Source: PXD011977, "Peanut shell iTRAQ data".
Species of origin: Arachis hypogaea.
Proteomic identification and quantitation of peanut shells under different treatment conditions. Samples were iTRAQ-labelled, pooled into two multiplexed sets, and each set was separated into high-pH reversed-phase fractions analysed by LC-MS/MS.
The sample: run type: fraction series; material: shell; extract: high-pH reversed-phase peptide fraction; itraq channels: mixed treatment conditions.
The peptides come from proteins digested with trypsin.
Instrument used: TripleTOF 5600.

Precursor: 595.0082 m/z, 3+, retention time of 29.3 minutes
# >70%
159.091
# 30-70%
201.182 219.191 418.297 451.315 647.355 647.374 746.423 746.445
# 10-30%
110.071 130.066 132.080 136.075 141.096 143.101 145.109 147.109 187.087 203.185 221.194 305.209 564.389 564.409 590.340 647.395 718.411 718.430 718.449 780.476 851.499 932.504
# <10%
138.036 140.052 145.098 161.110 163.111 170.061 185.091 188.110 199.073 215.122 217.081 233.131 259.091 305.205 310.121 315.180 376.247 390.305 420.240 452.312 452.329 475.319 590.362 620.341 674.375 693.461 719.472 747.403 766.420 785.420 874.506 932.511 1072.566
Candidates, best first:
- [+304.2054]-IGDGVWASELK[+304.2054]	99%
Share of listed intensity explained: 39%
Cleavages seen: 9 of 10
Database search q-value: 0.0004
Neutral mass: 1782.003 Da
Explained peaks:
* 159.091 = immonium W
* 451.315 = y1
* 418.297 = b1
* 746.445 = b5
* 647.374 = b4
* 564.409 = y2
* 590.340 = b3
* 780.476 = y4
* 851.499 = y5
* 475.319 = b2
* 932.511 = b6
* 390.305 = a1
* 674.375 = y10-H2O^2
* 1072.566 = b8-H2O